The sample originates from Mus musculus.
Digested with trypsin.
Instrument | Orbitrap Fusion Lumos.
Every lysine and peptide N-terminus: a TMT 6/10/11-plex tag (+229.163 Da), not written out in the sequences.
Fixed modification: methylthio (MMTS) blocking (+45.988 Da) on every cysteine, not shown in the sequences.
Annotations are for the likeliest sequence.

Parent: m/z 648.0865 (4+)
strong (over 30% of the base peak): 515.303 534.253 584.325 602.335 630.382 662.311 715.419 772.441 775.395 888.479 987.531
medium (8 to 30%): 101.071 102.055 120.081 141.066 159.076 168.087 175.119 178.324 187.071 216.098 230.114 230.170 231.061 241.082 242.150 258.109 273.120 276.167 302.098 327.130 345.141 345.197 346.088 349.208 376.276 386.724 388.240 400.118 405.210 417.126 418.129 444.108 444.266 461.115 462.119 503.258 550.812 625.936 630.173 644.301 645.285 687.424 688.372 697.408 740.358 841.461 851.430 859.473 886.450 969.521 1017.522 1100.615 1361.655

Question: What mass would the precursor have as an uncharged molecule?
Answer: 2588.317 Da = 4 × (m/z − 1.00728).

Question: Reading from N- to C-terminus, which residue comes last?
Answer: It is arginine (R).

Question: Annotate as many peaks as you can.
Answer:
175.119	y1
276.167	y2
405.210	y3
534.253	y4
662.311	y5
775.395	y6
888.479	y7
1017.522	y8
1361.655	y11
345.197	b1
444.266	b2
515.303	b3
602.335	b4
715.419	b5
772.441	b6
859.473	b7
987.531	b8
1100.615	b9
644.301	y5-H2O
645.285	y5-NH3
584.325	b4-H2O
697.408	b5-H2O
841.461	b7-H2O
969.521	b8-H2O
687.424	a5
141.066	int AS-H2O
159.076	int AS
216.098	int SQ
230.114	int TQ
242.150	int QL
258.109	int QE
273.120	int GSQ
327.130	int QDT-H2O
345.141	int QDT
101.071	imm Q
102.055	imm E
230.170	intact tag

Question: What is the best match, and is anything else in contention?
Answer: DVASLGSQLQDTQELLQEETR (99%)